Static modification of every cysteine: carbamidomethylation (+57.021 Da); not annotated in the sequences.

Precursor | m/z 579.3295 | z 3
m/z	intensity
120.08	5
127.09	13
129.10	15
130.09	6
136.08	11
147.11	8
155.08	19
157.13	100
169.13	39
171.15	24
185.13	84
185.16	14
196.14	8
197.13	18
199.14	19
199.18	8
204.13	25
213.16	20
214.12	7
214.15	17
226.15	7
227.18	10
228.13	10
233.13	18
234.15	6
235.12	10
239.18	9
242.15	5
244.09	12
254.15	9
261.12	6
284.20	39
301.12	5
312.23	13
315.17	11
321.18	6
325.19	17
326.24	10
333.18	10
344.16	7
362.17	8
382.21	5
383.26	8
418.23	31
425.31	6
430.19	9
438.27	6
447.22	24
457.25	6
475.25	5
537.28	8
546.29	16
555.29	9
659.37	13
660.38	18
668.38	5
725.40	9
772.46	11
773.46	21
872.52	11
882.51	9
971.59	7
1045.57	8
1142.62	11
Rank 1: VGPVQLPYTLLHPSSK
Estimated probability: 99%
PTMs: none
Formula: C81H130N20O22
Monoisotopic mass: 1734.9669 Da
Error: -0.1 ppm
Intensity explained: 16%
Cleavages seen: 10 of 15
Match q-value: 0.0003
Residues whose order the peaks leave open: V1-P3, V4-L6, T9-L10
Fragment matches:
120.08	5	n/a
127.09	13	n/a
129.10	15	a2
130.09	6	y1-NH3
136.08	11	imm(Y)
147.11	8	y1
155.08	19	n/a
157.13	100	n/a
169.13	39	n/a
171.15	24	n/a
185.13	84	n/a
185.16	14	n/a
196.14	8	n/a
197.13	18	n/a
199.14	19	n/a
199.18	8	n/a
204.13	25	n/a
213.16	20	n/a
214.12	7	n/a
214.15	17	n/a
226.15	7	a3
227.18	10	n/a
228.13	10	n/a
233.13	18	n/a
234.15	6	y2
235.12	10	n/a
239.18	9	n/a
242.15	5	n/a
244.09	12	n/a
254.15	9	b3
261.12	6	n/a
284.20	39	n/a
301.12	5	n/a
312.23	13	n/a
315.17	11	n/a
321.18	6	y3
325.19	17	n/a
326.24	10	n/a
333.18	10	n/a
344.16	7	n/a
362.17	8	n/a
382.21	5	n/a
383.26	8	n/a
418.23	31	y4
425.31	6	n/a
430.19	9	n/a
438.27	6	n/a
447.22	24	n/a
457.25	6	n/a
475.25	5	n/a
537.28	8	y5-H2O
546.29	16	n/a
555.29	9	y5
659.37	13	n/a
660.38	18	n/a
668.38	5	y6
725.40	9	n/a
772.46	11	n/a
773.46	21	n/a
872.52	11	n/a
882.51	9	y8
971.59	7	n/a
1045.57	8	y9
1142.62	11	y10
Looks chimeric with: AIVVLLVNEGK [z=2] - b2 185.13, y2 204.13, b3 284.20, y3 333.18, b4 383.26, y4 447.22, y5 546.29, y6 659.37, y7 772.46

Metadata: The proteins were cleaved with trypsin. Frag. method: HCD.